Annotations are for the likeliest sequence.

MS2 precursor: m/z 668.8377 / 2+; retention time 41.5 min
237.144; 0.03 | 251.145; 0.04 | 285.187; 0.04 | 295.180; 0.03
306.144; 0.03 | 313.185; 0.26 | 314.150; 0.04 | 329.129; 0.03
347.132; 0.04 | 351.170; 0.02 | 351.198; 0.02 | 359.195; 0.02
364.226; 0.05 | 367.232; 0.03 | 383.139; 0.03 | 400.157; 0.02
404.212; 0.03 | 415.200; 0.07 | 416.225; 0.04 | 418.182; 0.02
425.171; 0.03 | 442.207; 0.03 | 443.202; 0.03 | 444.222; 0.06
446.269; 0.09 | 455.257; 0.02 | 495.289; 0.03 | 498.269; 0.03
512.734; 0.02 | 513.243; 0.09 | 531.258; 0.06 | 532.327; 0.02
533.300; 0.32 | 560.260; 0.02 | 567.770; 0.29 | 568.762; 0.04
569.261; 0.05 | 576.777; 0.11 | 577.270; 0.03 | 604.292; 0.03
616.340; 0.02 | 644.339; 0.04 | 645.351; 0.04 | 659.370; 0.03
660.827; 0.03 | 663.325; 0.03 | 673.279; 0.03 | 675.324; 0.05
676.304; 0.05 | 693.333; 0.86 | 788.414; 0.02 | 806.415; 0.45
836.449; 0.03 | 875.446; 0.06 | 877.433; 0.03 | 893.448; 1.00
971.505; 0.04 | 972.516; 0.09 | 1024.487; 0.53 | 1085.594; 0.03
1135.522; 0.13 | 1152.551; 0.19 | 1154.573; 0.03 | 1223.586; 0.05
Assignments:
446.269 y4
533.300 y5
693.333 y6
806.415 y7
893.448 y8
1024.487 y9
1152.551 y10
576.777 y10++
1223.586 y11
313.185 b3
444.222 b4
531.258 b5
644.339 b6
675.324 y6-H2O
676.304 y6-NH3
788.414 y7-H2O
875.446 y8-H2O
1135.522 y10-NH3
567.770 y10-H2O++
513.243 b5-H2O
285.187 a3
First choice: LAQMSIC(cam)SSLAR, almost certain
Modified residues: carbamidomethylation on C7
Elemental formula: C54H97N17O18S2
Monoisotopic mass: 1335.6639 Da
Matched intensity: 77%
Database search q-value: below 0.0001
Species: Homo sapiens
Measured neutral mass: 1335.661 Da

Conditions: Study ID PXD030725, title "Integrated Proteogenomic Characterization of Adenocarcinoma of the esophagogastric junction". Sample organism: Homo sapiens. Recorded for this sample: material: esophagogastric junction tissue. The protein sample was treated with trypsin for digestion. Instrument for these spectra: autoflex.